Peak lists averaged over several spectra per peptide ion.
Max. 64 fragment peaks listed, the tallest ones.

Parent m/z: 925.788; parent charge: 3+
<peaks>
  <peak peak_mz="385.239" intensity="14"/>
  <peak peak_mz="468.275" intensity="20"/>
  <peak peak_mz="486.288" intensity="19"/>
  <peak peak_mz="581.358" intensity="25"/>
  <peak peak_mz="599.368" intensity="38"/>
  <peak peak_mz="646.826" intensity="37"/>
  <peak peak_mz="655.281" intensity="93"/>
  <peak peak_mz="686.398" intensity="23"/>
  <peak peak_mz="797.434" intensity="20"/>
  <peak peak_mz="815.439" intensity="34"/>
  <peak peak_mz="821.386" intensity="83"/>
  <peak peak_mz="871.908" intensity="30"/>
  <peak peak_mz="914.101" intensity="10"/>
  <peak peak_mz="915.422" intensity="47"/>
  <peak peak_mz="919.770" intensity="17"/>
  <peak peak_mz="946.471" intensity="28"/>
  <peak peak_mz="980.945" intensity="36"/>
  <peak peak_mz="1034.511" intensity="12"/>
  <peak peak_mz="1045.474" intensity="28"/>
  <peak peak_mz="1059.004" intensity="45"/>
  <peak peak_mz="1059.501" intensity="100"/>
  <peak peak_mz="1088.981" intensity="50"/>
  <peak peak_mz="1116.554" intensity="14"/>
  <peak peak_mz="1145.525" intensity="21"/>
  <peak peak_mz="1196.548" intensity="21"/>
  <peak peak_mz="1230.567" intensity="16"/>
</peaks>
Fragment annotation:
821.386: y15²⁺
871.908: y16²⁺ +T
915.422: y17²⁺ +S
980.945: y18²⁺ +M
1045.474: y19²⁺ +E
1088.981: y20²⁺ +S
1145.525: y21²⁺ +L
385.239: b4
486.288: b5 +T
599.368: b6 +L
686.398: b7 +S
815.439: b8 +E
946.471: b9 +M
468.275: b5-H2O
581.358: b6-H2O
797.434: b8-H2O
1116.554: b11-H2O
919.770: p-H2O³⁺
Suggested sequence: VTALTLSEMSTPPDFLESTGGLHDTR, probability 0.90
Mods: none
Molecular formula: C119H191N31O43S
Bonds covered: 8 of 25
Order taken from the database: V1-L4, P12-R26

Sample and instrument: Organism: Zea mays. Fragmentation method: CID.